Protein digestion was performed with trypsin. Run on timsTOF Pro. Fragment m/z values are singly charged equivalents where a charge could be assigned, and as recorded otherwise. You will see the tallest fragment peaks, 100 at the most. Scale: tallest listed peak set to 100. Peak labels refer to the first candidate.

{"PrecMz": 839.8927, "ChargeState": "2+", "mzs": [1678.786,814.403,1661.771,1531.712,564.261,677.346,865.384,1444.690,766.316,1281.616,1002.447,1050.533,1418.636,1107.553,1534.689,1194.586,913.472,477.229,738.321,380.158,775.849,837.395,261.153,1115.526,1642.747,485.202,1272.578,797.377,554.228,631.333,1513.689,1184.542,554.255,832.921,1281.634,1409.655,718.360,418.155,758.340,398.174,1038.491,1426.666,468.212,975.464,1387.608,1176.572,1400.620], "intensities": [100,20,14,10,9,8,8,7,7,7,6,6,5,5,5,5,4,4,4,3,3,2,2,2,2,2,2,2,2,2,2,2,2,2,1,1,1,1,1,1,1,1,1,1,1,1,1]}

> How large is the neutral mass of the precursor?
1677.771 Da, i.e. (m/z − 1.00728) × 2.

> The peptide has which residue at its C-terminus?
K = lysine.

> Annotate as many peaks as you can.
| m/z | ion |
|---|---|
| 261.153 | y2 |
| 477.229 | y4 |
| 564.261 | y5 |
| 677.346 | y6 |
| 814.403 | y7 |
| 913.472 | y8 |
| 1050.533 | y9 |
| 1107.553 | y10 |
| 1194.586 | y11 |
| 1281.616 | y12 |
| 1444.690 | y13 |
| 1531.712 | y14 |
| 398.174 | b3 |
| 485.202 | b4 |
| 766.316 | b7 |
| 865.384 | b8 |
| 1002.447 | b9 |
| 1115.526 | b10 |
| 1418.636 | b13 |
| 797.377 | y7-NH3 |
| 1176.572 | y11-H2O |
| 1426.666 | y13-H2O |
| 1513.689 | y14-H2O |
| 380.158 | b3-H2O |
| 554.228 | b5-H2O |
| 1184.542 | b11-H2O |
| 1400.620 | b13-H2O |
| 738.321 | a7 |
| 1678.786 | parent |
| 418.155 | internal SSEN |

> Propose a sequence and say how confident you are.
FSYSSGHVHLSSENK
Est. probability: 99%
Alternative assignments: none close

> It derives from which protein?
Complement C5 (C5, P01031), residues 64 to 78.

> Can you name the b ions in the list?
b3, b4, b7, b8, b9, b10 and b13.

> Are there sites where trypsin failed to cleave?
None present.